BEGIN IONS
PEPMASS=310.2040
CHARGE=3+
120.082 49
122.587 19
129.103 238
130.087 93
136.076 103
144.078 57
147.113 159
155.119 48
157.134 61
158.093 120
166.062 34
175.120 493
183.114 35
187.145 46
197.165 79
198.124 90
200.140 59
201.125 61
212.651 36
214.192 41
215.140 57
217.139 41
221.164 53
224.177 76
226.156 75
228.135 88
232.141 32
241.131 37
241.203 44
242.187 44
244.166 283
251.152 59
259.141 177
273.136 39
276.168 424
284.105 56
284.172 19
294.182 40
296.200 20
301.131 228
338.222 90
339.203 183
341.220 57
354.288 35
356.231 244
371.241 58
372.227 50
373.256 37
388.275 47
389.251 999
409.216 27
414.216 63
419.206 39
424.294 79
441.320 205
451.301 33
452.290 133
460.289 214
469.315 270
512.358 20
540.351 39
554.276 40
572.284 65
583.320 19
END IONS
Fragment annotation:
y1 +R	175.120
y2 +T	276.168
y3 +I	389.251
y4 +A	460.289
b2 +KL	242.187
b3 +N	356.231
b4 +I	469.315
b5 +A	540.351
y1-17	158.093
y2-17	259.141
y3-18	371.241
y3-17	372.227
b2-18	224.177
b3-18	338.222
b3-17	339.203
b4-18	451.301
b4-17	452.290
b4-18^2+	226.156
a2	214.192
a4	441.320
a5	512.358
internal IT-28	187.145
internal LN-28	200.140
internal IT	215.140
internal LN	228.135
internal LNI	341.220
Top candidate: KLNIAITR (confidence 99%)
Mods: none | Molecular formula: C41H77N13O11 | Theoretical neutral mass: 927.5866 Da | Error: +3.9 ppm | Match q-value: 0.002 | Species: Arabidopsis thaliana | Stretches of unproven order: K1-L2

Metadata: The biological material was derived from Arabidopsis thaliana. Recorded for this sample: strain: Col-0; genotype: wild type; material: seedlings (cotyledons); treatment: none (no lincomycin); time: 6 days after sowing; extract: soluble protein fraction. Proteolysis was carried out with trypsin. MS/MS acquired on Q Exactive.